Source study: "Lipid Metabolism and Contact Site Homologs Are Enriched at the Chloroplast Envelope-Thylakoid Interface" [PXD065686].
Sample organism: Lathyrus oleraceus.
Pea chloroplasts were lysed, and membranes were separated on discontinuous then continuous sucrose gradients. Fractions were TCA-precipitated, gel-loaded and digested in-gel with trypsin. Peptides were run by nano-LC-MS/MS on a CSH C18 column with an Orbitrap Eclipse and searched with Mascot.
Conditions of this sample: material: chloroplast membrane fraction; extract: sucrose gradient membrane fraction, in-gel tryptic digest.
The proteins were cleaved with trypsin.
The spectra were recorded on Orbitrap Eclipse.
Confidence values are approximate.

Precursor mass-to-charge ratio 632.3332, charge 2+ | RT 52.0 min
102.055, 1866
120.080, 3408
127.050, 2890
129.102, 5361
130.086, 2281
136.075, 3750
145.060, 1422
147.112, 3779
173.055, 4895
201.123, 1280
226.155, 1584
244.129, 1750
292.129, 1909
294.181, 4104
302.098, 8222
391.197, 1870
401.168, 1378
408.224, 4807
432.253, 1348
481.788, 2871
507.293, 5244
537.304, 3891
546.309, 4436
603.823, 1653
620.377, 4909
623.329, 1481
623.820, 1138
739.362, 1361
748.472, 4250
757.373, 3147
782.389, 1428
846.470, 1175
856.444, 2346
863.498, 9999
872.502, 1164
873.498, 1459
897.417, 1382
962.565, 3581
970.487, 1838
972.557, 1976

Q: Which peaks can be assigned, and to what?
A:
102.055: immonium E
120.080: immonium F
129.102: y1-H2O
130.086: y1-NH3
145.060: a2
147.112: y1
173.055: b2
244.129: internal DK
294.181: y2
302.098: b3
391.197: y3-NH3
401.168: b4
408.224: y3
432.253: y7^2+
481.788: y8^2+
507.293: y4
537.304: y9-H2O^2+
546.309: y9^2+
603.823: y10^2+
620.377: y5
623.329: p-H2O^2+
623.820: p-NH3^2+
739.362: b7-H2O
748.472: y6
757.373: b7
846.470: y7-NH3
856.444: b8
863.498: y7
962.565: y8
970.487: b9

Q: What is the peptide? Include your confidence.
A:
#1 GDEVDKIVNFK (99%)

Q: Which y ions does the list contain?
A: y1, y2, y3, y4, y5, y6, y7, y8, y9 and y10.